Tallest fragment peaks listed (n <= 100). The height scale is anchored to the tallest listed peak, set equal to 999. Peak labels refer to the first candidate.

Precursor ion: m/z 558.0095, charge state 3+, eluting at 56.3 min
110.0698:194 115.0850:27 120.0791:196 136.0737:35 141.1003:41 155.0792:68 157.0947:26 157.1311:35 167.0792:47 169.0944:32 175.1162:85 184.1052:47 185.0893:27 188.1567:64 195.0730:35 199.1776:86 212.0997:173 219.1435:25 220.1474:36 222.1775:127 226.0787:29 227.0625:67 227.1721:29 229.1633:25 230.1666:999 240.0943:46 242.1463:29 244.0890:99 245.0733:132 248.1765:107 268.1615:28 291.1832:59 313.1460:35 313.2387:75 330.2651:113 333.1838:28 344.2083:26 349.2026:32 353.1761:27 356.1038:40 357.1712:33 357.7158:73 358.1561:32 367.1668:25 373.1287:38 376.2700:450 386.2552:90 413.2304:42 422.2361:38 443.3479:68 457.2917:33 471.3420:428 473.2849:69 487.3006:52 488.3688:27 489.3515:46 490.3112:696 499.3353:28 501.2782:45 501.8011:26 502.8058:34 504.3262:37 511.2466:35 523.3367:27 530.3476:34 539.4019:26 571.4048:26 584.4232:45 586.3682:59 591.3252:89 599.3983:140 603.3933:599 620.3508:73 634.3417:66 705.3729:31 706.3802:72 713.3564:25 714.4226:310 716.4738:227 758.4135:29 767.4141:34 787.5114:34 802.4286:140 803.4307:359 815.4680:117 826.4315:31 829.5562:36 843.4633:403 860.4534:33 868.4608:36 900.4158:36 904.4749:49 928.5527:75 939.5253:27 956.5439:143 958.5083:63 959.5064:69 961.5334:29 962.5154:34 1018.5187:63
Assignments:
ion	m/z
cleaved tag	230.1666
y2	490.3112
y3	603.3933
y1	376.2700
b2	471.3420
b5	843.4633
b4	714.4226
y4	716.4738
b6	956.5439
b3	599.3983
int DE	245.0733
a5	815.4680
a1	330.2651
int QD	244.0890
a6	928.5527
b4++	357.7158
y2-NH3	473.2849
a2	443.3479
int DE-H2O	227.0625
y3-NH3	586.3682
b5-H2O++	413.2304
b5++	422.2361
int QDE	373.1287
y5	829.5562
int LQD	357.1712
b4-NH3++	349.2026
int DEL	358.1561
b5-NH3	826.4315
b2-H2O++	227.1721
int LQ	242.1463
b6-NH3	939.5253
a3	571.4048
ID: K[TMT6plex]LQDELLLNK[TMT6plex] (prob. 95%)
Molecular formula: C70[13C]8H136N16[15N]2O21
Calculated mass: 1671.0337 Da
Intensity explained: 59%
Backbone bonds with an ion: 8 of 9
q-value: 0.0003
Species: Mus musculus
Observed mass: 1671.007 Da
Residues the ladder does not order: K1-L2

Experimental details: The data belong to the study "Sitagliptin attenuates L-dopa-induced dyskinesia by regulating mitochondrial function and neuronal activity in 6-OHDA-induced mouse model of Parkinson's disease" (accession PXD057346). Taxonomy: Mus musculus. Sample conditions: run type: fraction series; material: striatum; mixed conditions: vehicle + L-dopa and sitagliptin + L-dopa; fraction: fraction 01. The enzyme used for digestion was trypsin. Precursors were fragmented using HCD; instrument: Orbitrap Exploris 240.